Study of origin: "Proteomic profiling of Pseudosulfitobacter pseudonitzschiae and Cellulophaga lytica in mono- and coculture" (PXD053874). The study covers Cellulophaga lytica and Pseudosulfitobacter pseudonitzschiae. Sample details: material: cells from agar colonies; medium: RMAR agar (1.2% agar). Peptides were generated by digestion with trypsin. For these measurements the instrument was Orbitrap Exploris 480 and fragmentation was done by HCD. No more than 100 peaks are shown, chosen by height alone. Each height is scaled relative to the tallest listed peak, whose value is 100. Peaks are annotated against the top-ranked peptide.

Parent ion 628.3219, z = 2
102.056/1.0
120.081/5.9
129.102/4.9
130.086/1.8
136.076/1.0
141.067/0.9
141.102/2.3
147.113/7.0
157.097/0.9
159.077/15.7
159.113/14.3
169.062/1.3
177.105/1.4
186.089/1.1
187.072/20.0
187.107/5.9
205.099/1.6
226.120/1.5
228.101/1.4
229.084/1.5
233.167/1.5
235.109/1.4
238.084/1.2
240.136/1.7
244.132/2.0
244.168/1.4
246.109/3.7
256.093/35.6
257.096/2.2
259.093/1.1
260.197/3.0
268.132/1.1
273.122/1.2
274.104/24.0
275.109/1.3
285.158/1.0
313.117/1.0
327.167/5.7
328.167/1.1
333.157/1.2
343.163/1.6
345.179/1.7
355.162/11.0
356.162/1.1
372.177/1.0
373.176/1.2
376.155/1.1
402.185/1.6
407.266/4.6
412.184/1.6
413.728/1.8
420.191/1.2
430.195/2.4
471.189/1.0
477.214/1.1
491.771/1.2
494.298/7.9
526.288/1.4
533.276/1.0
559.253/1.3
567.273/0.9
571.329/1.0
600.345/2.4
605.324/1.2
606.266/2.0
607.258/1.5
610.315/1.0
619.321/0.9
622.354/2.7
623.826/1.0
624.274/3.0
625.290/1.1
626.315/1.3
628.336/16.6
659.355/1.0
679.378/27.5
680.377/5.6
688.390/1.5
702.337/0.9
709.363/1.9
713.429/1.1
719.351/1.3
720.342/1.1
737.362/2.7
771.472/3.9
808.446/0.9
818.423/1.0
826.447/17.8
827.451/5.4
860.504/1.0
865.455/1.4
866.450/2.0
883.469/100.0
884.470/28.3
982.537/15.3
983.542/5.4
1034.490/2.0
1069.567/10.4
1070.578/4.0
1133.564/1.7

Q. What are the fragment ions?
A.
147.113 → y1
260.197 → y2
407.266 → y3
494.298 → y4
622.354 → y5
679.378 → y6
826.447 → y7
413.728 → y7(2+)
883.469 → y8
982.537 → y9
491.771 → y9(2+)
1069.567 → y10
187.072 → b2
274.104 → b3
373.176 → b4
430.195 → b5
129.102 → y1-H2O
130.086 → y1-NH3
605.324 → y5-NH3
865.455 → y8-H2O
866.450 → y8-NH3
526.288 → y10-H2O(2+)
169.062 → b2-H2O
256.093 → b3-H2O
355.162 → b4-H2O
412.184 → b5-H2O
559.253 → b6-H2O
159.077 → a2
246.109 → a3
345.179 → a4
619.321 → p-H2O(2+)
157.097 → internal VG
159.113 → internal SV-CO
177.105 → internal GF-CO
186.089 → internal GQ
187.107 → internal SV
205.099 → internal GF
226.120 → internal SVG-H2O
235.109 → internal SF
244.132 → internal SVG
273.122 → internal GQS
333.157 → internal FGQ
420.191 → internal FGQS
120.081 → imm F
257.096 → b3-H2O iso1
275.109 → b3 iso1
356.162 → b4-H2O iso1
680.377 → y6 iso1
827.451 → y7 iso1
884.470 → y8 iso1
983.542 → y9 iso1
1070.578 → y10 iso1

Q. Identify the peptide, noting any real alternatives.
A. DASVGFGQSFIK, probability 99%

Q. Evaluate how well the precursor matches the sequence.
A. The calculated m/z comes out at 628.3195, for an error of +3.8 ppm.

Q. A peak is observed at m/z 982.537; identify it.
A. The peak at m/z 982.537 is the ion y9, which here means the last 9 residues (VGFGQSFIK), charge 1+.